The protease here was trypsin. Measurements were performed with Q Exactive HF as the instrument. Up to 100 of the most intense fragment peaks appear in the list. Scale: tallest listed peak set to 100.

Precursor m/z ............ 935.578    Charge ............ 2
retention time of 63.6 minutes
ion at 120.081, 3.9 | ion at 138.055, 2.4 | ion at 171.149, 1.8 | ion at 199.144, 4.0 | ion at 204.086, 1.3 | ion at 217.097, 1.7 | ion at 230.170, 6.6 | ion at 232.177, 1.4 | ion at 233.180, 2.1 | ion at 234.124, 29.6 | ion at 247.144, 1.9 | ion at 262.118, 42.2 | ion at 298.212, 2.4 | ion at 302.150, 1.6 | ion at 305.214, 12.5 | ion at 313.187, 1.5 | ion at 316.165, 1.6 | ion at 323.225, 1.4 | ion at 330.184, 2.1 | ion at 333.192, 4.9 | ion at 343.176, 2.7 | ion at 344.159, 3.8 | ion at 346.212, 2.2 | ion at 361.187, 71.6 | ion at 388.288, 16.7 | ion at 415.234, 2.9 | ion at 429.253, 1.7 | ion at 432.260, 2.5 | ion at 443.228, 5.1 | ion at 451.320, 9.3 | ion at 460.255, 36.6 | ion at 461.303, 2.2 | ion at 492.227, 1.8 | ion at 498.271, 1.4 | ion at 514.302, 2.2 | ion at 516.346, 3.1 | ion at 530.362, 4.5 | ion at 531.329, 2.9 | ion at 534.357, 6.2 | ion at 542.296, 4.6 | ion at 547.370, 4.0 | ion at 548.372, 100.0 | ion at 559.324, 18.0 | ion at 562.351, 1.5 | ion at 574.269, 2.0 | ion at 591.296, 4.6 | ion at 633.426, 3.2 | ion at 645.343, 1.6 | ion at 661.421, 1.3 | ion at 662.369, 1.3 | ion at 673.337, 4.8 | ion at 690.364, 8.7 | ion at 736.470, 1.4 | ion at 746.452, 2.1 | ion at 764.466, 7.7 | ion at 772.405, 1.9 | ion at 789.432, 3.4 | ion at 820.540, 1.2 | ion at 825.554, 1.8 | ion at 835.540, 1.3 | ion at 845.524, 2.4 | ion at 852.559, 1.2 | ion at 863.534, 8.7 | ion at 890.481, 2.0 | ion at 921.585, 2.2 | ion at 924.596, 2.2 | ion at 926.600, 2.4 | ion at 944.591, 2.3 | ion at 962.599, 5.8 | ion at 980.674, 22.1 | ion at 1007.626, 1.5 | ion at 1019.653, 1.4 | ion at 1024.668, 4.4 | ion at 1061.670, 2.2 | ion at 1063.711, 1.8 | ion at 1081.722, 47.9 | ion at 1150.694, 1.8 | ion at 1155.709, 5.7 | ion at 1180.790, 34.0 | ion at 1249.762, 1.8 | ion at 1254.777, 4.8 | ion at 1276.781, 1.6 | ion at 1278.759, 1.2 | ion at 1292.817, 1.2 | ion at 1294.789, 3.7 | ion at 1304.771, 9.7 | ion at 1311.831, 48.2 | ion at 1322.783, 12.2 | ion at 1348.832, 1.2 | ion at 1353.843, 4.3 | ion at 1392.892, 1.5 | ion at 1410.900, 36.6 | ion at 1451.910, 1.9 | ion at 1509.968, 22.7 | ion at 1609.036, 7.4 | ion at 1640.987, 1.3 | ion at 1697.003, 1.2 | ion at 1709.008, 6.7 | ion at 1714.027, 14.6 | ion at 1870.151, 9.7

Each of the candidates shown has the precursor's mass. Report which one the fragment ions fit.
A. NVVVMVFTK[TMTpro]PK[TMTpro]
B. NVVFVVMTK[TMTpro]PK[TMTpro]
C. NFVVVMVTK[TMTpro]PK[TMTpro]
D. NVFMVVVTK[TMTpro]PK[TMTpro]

C, which is NFVVVMVTK[TMTpro]PK[TMTpro]. Matches (b and y ions) = 8 for A, 12 for B, 17 for C and 13 for D.

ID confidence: almost certain
Ion assignments: 120.081 [immonium F], 171.149 [internal VV-CO], 199.144 [internal VV], 234.124 [a2], 247.144 [internal FV], 262.118 [b2], 298.212 [internal VVV], 305.214 [intact tag], 330.184 [internal VVM], 333.192 [a3], 343.176 [b3-H2O], 344.159 [b3-NH3], 346.212 [internal FVV], 361.187 [b3], 429.253 [internal VVVM], 432.260 [a4], 443.228 [b4-NH3], 451.320 [y1], 460.255 [b4], 516.346 [internal TK[TMTpro]-H2O], 530.362 [y2-H2O], 531.329 [a5], 534.357 [internal TK[TMTpro]], 542.296 [b5-NH3], 548.372 [y2], 559.324 [b5], 633.426 [internal VTK[TMTpro]], 662.369 [a6], 673.337 [b6-NH3], 690.364 [b6], 764.466 [internal MVTK[TMTpro]], 772.405 [b7-NH3], 789.432 [b7], 890.481 [b8], 980.674 [y3], 1063.711 [y4-H2O], 1081.722 [y4], 1180.790 [y5], 1294.789 [a9], 1304.771 [b9-H2O], 1311.831 [y6], 1322.783 [b9], 1392.892 [y7-H2O], 1410.900 [y7], 1509.968 [y8], 1609.036 [y9], 1870.151 [precursor]